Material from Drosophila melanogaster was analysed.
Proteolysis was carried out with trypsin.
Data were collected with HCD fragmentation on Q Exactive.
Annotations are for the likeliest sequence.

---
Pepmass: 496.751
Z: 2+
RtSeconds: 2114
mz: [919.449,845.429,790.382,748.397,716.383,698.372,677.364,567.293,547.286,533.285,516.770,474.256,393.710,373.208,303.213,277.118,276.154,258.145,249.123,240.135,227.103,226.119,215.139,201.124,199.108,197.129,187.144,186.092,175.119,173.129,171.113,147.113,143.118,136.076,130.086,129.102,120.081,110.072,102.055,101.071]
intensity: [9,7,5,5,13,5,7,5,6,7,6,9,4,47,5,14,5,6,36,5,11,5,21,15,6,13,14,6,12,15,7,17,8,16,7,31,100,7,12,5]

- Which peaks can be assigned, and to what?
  {"y1 +K": 147.113, "y2 +E": 276.154, "y3 +P": 373.208, "y4 +T": 474.256, "y6 +EL": 716.383, "y7 +E": 845.429, "b2 +FE": 277.118, "y1-H2O": 129.102, "y1-NH3": 130.086, "y2-H2O": 258.145, "y6-H2O": 698.372, "a2": 249.123, "internal-TP-CO": 171.113, "internal-LT-CO": 187.144, "internal-LT-H2O": 197.129, "internal-TP": 199.108, "internal-LT": 215.139, "internal-PE": 227.103, "imm(E)": 102.055, "imm(F)": 120.081}

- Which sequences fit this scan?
  1. FEELTPEK (99%)

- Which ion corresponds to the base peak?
  The ion at m/z 120.081 is imm(F), corresponding to the immonium ion of phenylalanine.